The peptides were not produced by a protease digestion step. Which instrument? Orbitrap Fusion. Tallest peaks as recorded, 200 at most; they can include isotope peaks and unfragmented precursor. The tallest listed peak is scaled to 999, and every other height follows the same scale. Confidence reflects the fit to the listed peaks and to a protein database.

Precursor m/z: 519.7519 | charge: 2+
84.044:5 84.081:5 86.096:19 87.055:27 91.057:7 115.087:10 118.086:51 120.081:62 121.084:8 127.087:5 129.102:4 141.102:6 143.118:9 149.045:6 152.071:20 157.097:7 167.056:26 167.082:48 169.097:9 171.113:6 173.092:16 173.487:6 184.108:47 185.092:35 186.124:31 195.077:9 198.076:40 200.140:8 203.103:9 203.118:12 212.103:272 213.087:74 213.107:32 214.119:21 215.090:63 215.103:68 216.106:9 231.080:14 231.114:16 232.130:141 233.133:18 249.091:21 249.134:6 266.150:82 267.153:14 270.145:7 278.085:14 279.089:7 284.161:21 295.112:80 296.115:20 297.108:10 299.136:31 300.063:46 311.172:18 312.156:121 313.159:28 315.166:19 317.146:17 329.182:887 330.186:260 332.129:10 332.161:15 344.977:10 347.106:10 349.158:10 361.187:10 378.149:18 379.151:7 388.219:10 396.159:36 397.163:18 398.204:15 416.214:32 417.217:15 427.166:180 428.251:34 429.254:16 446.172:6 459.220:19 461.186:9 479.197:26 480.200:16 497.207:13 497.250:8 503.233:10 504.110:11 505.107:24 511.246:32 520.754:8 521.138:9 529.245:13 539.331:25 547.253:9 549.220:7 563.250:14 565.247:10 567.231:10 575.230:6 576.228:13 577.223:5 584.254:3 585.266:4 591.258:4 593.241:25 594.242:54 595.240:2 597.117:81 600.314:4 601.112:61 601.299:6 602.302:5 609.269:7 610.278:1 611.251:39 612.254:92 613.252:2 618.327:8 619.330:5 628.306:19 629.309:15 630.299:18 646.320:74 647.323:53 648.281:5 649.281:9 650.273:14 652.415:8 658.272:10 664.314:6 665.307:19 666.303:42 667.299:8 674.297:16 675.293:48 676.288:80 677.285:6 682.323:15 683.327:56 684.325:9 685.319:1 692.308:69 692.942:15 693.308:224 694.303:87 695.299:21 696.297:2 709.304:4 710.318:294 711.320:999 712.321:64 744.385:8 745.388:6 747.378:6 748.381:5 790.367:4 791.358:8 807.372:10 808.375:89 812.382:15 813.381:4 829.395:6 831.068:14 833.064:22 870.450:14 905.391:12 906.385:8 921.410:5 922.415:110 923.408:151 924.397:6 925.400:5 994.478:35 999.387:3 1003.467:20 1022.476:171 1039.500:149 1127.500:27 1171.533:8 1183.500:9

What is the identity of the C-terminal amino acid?
Valine, i.e. V.

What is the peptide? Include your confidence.
FM(+15.99)TTNVPNV
Reliability: high, 99%

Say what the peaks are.
87.055 is imm. N, 118.086 is y1, 120.081 is imm. F, 121.084 is imm. F isotope, 214.119 is y2-H2O, 215.103 is y2-NH3, 216.106 is y2-NH3 isotope, 231.114 is b2-CH4SO, 232.130 is y2, 233.133 is y2 isotope, 295.112 is b2, 296.115 is b2 isotope, 299.136 is int. TTN-H2O, 311.172 is y3-H2O, 312.156 is y3-NH3, 313.159 is y3-NH3 isotope, 315.166 is int. TNV, 317.146 is int. TTN, 329.182 is y3, 330.186 is y3 isotope, 332.161 is b3-CH4SO, 378.149 is b3-H2O, 379.151 is b3-H2O isotope, 396.159 is b3, 397.163 is b3 isotope, 416.214 is int. TTNV, 417.217 is int. TTNV isotope, 428.251 is y4, 429.254 is y4 isotope, 479.197 is b4-H2O, 480.200 is b4-H2O isotope, 497.207 is b4, 547.253 is b5-CH4SO, 593.241 is b5-H2O, 611.251 is b5, 646.320 is b6-CH4SO, 647.323 is b6-CH4SO isotope, 682.323 is a6, 692.308 is b6-H2O, 710.318 is b6, 744.385 is y7, 745.388 is y7 isotope, 807.372 is b7, 921.410 is b8

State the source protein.
Alpha-adducin (ADD1, P35611), residues 97 to 105.

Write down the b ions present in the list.
b2, b3, b4, b5, b6, b7 and b8.

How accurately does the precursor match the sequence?
The computed m/z is 519.7499; the error is therefore +3.9 ppm.